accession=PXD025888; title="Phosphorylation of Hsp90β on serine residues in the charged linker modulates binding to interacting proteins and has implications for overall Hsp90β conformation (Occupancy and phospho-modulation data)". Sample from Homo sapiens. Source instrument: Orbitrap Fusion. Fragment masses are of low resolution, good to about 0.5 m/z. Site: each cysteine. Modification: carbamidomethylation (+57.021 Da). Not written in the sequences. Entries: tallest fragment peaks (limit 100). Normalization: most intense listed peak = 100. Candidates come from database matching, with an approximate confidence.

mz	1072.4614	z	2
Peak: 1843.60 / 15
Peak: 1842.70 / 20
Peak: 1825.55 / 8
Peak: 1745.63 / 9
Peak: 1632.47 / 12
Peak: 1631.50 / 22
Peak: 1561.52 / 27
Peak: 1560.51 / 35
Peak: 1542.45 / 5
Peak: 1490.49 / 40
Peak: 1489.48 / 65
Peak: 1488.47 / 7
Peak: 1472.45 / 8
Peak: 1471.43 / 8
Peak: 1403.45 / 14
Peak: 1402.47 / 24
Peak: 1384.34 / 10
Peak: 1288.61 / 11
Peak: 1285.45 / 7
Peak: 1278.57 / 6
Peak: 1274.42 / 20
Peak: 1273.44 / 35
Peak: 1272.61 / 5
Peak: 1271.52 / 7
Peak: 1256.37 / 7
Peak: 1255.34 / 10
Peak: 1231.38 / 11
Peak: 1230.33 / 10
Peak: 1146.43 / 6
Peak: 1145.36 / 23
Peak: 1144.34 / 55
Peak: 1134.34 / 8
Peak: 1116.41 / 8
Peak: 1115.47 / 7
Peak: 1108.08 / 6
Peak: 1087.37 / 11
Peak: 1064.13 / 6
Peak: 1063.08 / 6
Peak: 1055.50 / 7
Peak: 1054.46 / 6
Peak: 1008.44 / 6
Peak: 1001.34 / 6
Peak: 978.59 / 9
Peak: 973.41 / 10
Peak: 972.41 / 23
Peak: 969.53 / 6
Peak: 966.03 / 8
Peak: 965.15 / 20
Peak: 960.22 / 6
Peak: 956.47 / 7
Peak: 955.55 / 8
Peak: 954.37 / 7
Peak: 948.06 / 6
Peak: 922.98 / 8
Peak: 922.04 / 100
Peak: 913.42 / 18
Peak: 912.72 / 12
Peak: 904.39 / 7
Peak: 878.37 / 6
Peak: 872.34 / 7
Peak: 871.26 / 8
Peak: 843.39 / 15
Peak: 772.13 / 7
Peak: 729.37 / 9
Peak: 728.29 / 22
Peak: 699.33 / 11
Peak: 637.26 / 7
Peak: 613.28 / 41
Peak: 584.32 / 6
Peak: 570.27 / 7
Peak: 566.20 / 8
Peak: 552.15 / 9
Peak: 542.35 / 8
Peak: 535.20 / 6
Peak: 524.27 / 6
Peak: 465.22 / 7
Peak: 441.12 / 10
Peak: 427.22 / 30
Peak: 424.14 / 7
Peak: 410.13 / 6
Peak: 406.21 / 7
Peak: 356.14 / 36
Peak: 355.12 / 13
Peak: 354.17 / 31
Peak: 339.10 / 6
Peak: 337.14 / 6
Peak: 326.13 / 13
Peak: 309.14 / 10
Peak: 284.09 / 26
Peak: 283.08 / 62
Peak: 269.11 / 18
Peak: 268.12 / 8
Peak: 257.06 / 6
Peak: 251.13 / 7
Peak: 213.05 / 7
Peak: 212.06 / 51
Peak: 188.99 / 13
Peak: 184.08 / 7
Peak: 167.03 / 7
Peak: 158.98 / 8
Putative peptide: TSIPNAASEEGDEDDWASNK[Label:13C(6)15N(2)]
How sure: firm, 99%
Elemental formula: C81[13C]6H130N22[15N]2O39 | Calculated monoisotopic mass: 2142.9069 Da | Explained intensity: 58% | Backbone bonds with an ion: 16 of 19 | Observed mass: 2142.908 Da
Fragment matches:
ion	m/z
y2+	269.11
y3+	356.14
y4+	427.22
y5+	613.28
y6+	728.29
y8+	972.41
y9+	1087.37
y10+	1144.34
y11+	1273.44
y12+	1402.47
y13+	1489.48
y14+	1560.51
y15+	1631.50
y16+	1745.63
y17+	1842.70
y17++	922.04
y18++	978.59
b2+	188.99
b6+	584.32
b9+	871.26
y2-H2O+	251.13
y3-NH3+	339.10
y4-NH3+	410.13
y8-H2O+	954.37
y13-H2O+	1471.43
y13-NH3+	1472.45
y14-H2O+	1542.45
b6-H2O+	566.20
b7-H2O+	637.26
y7+ or a9+	843.39
Imm-W	158.98
y6+ iso1	729.37
y8+ iso1	973.41
y10+ iso1	1145.36
y11+ iso1	1274.42
y12+ iso1	1403.45
y13+ iso1	1490.49
y14+ iso1	1561.52
y15+ iso1	1632.47
y17+ iso1	1843.60